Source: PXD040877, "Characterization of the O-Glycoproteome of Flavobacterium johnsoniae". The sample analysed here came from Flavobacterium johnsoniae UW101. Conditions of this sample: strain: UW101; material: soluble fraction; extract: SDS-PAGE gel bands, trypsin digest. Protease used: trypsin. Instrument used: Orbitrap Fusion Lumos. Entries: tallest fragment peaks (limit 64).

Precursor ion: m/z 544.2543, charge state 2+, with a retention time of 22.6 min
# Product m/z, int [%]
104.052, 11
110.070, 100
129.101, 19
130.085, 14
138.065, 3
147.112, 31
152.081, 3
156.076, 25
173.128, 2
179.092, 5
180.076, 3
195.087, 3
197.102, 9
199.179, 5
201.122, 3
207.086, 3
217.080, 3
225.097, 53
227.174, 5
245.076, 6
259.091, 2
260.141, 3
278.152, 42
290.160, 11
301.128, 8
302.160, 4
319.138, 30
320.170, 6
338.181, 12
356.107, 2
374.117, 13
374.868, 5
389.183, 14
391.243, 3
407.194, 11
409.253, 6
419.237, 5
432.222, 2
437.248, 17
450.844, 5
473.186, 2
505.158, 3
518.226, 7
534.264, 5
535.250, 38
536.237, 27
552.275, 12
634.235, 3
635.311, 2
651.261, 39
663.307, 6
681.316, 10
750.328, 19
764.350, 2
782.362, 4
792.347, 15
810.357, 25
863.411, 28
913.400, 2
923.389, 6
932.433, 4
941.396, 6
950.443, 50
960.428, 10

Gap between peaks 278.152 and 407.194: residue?
Spacing 129.042 -> glutamate (E), residue mass 129.043.

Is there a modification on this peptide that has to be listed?
Yes. Modification(s): deamidation on N5.

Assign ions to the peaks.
[(147.11, "y1"), (278.15, "y2"), (407.19, "y3"), (536.24, "y4"), (651.26, "y5"), (750.33, "y6"), (863.41, "y7"), (950.44, "y8"), (225.10, "b2"), (338.18, "b3"), (437.25, "b4"), (552.28, "b5"), (681.32, "b6"), (810.36, "b7"), (941.40, "b8"), (129.10, "y1-H2O"), (130.09, "y1-NH3"), (260.14, "y2-H2O"), (389.18, "y3-H2O"), (518.23, "y4-H2O"), (634.24, "y5-NH3"), (932.43, "y8-H2O"), (207.09, "b2-H2O"), (320.17, "b3-H2O"), (419.24, "b4-H2O"), (534.26, "b5-H2O"), (663.31, "b6-H2O"), (792.35, "b7-H2O"), (923.39, "b8-H2O"), (197.10, "a2"), (409.25, "a4"), (782.36, "a7"), (913.40, "a8"), (535.25, "prec-H2O²⁺"), (173.13, "int SL-CO"), (201.12, "int SL"), (217.08, "int N(+0.98)E-CO"), (245.08, "int N(+0.98)E"), (259.09, "int EE"), (356.11, "int N(+0.98)EE-H2O"), (374.12, "int N(+0.98)EE"), (473.19, "int VN(+0.98)EE"), (505.16, "int N(+0.98)EEM"), (104.05, "Imm-M"), (110.07, "Imm-H")]

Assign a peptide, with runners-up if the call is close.
1. HSLVN(+0.98)EEMK, probability 99%

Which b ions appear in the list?
b2, b3, b4, b5, b6, b7 and b8.